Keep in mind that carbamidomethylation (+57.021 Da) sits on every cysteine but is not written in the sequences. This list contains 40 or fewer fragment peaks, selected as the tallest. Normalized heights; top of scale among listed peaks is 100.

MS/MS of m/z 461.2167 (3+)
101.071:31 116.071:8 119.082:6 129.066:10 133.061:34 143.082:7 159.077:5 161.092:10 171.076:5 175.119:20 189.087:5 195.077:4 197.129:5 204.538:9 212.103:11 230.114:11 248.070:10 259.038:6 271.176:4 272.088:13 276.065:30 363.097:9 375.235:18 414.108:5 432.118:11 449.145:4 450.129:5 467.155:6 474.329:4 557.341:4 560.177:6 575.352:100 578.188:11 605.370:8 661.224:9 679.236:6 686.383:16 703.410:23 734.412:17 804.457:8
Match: DCSSQTQISSLR
Probability correct: 0.99
Also possible: none
PTMs: only the fixed ones; Molecular formula: C53H92N18O23S; Mass error: -1.5 ppm; Intensity explained: 67%; Backbone bonds with an ion: 8 of 11; Protein: Structure-specific endonuclease subunit SLX4 (SLX4, Q8IY92); Location: 1268-1279; Neutral mass: 1380.628 Da
Fragment annotation: 101.071 imm Q, 175.119 y1, 212.103 internal-QT-18, 230.114 internal-QT, 248.070 a2, 271.176 y2-17, 276.065 b2, 363.097 b3, 375.235 y3, 432.118 b4-18, 450.129 b4, 557.341 y5-18, 560.177 b5-18, 575.352 y5, 578.188 b5, 661.224 b6-18, 679.236 b6, 686.383 y6-17, 703.410 y6, 804.457 y7

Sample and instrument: The sample derives from Homo sapiens. Recorded for this sample: strain: U2OS; material: cells; method: Q Exactive HF; fraction: F1. Protein cleavage by trypsin. Precursors were fragmented using HCD.